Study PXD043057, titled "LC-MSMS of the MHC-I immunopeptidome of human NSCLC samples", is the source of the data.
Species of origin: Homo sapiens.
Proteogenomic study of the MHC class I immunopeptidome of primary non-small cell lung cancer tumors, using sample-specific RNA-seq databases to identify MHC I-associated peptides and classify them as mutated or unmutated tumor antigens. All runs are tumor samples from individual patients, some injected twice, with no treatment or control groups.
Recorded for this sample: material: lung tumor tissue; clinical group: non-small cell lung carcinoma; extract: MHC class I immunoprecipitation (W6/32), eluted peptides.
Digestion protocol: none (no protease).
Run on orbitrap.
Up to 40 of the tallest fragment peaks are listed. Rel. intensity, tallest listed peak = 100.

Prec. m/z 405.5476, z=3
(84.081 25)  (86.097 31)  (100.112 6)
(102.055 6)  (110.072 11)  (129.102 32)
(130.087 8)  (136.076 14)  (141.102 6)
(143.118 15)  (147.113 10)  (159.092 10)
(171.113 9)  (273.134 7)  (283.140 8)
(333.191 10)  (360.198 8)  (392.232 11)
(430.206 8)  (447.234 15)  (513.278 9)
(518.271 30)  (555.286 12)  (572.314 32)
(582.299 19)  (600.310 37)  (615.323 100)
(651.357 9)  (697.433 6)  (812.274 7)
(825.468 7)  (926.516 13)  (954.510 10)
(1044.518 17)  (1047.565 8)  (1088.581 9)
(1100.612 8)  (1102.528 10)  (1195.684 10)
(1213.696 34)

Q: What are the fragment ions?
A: 147.113 -> y1 +K, 333.191 -> y2 +W, 447.234 -> y3 +N, 518.271 -> y4 +A, 615.323 -> y5 +P, 1044.518 -> y9, 171.113 -> b2 +AV, 513.278 -> b5 +REG, 600.310 -> b6 +S, 129.102 -> y1-H2O, 130.087 -> y1-NH3, 430.206 -> y3-NH3, 582.299 -> b6-H2O, 143.118 -> a2, 572.314 -> a6, 283.140 -> internal PAN, 84.081 -> immonium K-NH3, 102.055 -> immonium E, 159.092 -> immonium W

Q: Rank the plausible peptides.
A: AVREGSPANWK
Probability correct: 0.99
Other contenders: none

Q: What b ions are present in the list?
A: b2, b5 and b6.

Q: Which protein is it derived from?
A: Actin-like protein 6A (ACTL6A, O96019), residues 228 to 238.

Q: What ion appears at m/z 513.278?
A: The m/z 513.278 peak is b5, meaning the first 5 residues (AVREG), charge 1+.

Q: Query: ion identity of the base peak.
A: The signal at m/z 615.323 is annotated y5: the last 5 residues (PANWK), charge 1+.